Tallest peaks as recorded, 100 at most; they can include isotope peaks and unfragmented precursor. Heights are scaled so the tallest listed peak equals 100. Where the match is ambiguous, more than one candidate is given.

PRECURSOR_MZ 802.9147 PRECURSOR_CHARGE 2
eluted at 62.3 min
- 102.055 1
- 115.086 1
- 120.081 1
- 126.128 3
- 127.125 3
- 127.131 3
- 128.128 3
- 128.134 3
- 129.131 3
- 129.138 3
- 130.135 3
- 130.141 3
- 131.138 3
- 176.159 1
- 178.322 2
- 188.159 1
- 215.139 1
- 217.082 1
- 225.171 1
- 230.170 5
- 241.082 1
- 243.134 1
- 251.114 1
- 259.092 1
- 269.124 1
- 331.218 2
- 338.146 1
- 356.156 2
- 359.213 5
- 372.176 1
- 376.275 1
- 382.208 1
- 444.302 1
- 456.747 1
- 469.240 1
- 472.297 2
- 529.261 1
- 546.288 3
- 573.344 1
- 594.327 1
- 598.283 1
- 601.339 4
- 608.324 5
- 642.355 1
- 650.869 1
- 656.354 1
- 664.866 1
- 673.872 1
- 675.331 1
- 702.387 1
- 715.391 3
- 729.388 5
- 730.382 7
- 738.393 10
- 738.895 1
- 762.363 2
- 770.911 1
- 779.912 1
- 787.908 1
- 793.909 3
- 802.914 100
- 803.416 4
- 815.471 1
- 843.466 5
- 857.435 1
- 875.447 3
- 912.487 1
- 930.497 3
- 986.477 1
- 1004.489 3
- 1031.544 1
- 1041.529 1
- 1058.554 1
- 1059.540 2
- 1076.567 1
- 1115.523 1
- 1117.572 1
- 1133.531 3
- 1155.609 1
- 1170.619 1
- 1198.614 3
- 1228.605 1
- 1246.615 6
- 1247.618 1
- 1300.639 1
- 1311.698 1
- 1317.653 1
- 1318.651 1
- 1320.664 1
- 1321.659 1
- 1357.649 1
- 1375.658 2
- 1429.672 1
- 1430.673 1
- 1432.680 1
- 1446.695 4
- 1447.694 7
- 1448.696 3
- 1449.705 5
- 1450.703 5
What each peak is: y4 = 546.288; y5 = 675.331; y6 = 762.363; y7 = 875.447; y8 = 1004.489; y9 = 1133.531; y10 = 1246.615; b1 = 359.213; b2 = 472.297; b3 = 601.339; b4 = 730.382; b5 = 843.466; b6 = 930.497; b7 = 1059.540; b8²⁺ = 608.324; b9²⁺ = 664.866; b10²⁺ = 729.388; y2-H2O = 259.092; y3-H2O = 372.176; y4-NH3 = 529.261; y7-H2O = 857.435; y8-H2O = 986.477; y9-H2O = 1115.523; y10-H2O = 1228.605; b6-H2O = 912.487; b7-H2O = 1041.529; b8-NH3 = 1198.614; b9-NH3 = 1311.698; b9-NH3²⁺ = 656.354; a1 = 331.218; a2 = 444.302; a3 = 573.344; a4 = 702.387; a5 = 815.471; a7 = 1031.544; p-H2O²⁺ = 793.909; p²⁺ = 802.914; int(LE-CO) = 215.139; int(SE) = 217.082; int(LE) = 243.134; Imm-E = 102.055; whole tag = 230.170; tag reporter = 126.128; tag reporter = 127.125; tag reporter = 127.131; tag reporter = 128.128; tag reporter = 128.134; tag reporter = 129.131; tag reporter = 129.138; tag reporter = 130.135; tag reporter = 130.141; tag reporter = 131.138; p²⁺ 13C = 803.416; y10 13C = 1247.618
Peptide matches:
- [+229.1629]-ELEELSERLEE [tentative]
- [+229.1629]-ELEEISERLEE [tentative]
Leucine and isoleucine cannot be told apart here.

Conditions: Species: Mus musculus. Experimental condition: strain: C57BL/6J; material: quadriceps muscle; extract: TiO2 phosphopeptide enrichment (acetyl-lysine flow-through); sex: female; mixed groups: young, aged, aged + Corylin, pooled reference. Proteins were subjected to digestion with trypsin. The instrument was Orbitrap Fusion Lumos.